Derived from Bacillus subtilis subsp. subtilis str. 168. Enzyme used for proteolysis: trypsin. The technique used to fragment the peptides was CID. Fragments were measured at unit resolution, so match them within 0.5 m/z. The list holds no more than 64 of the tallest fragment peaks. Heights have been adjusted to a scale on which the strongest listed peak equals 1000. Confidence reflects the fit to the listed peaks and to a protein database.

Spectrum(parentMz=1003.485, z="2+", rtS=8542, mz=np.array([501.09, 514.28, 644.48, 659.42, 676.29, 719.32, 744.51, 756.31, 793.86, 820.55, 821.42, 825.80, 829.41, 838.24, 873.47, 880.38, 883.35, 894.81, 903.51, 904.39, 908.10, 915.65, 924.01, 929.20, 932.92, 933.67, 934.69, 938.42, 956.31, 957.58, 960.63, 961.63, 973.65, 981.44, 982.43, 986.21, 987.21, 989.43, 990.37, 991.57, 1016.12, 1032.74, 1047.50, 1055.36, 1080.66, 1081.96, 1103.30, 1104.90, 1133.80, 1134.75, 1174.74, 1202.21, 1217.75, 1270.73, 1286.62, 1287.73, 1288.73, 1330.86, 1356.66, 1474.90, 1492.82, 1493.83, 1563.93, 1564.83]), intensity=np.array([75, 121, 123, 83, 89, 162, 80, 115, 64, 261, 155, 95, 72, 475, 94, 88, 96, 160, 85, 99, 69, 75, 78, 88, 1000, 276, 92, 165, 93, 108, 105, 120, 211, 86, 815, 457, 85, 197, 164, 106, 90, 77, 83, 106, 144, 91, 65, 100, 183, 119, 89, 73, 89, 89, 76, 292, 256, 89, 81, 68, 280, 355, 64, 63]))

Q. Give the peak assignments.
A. 719.32 -> y6, 820.55 -> y7, 1032.74 -> y9, 1133.80 -> y10, 1492.82 -> y13, 1563.93 -> y14, 932.92 -> y17 2+, 514.28 -> b5, 873.47 -> b8, 1287.73 -> b12, 915.65 -> y8-H2O, 1474.90 -> y13-H2O, 957.58 -> b9-NH3, 1270.73 -> b12-NH3, 821.42 -> y7 iso1, 1134.75 -> y10 iso1, 1288.73 -> b12 iso1, 1564.83 -> y14 iso1

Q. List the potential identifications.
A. [Carbamyl]-VGDQAPDFTVLTNSLEEK (prob. 0.85); none of these (prob. 0.15)

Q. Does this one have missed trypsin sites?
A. Count: 0.

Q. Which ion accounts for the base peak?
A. m/z 932.92 corresponds to y17 2+, i.e. the last 17 residues (GDQAPDFTVLTNSLEEK), charge 2+.

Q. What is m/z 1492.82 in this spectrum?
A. Peak m/z 1492.82 -> y13: the last 13 residues (PDFTVLTNSLEEK), charge 1+.

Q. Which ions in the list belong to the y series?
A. y6, y7, y9, y10, y13, y14 and y17.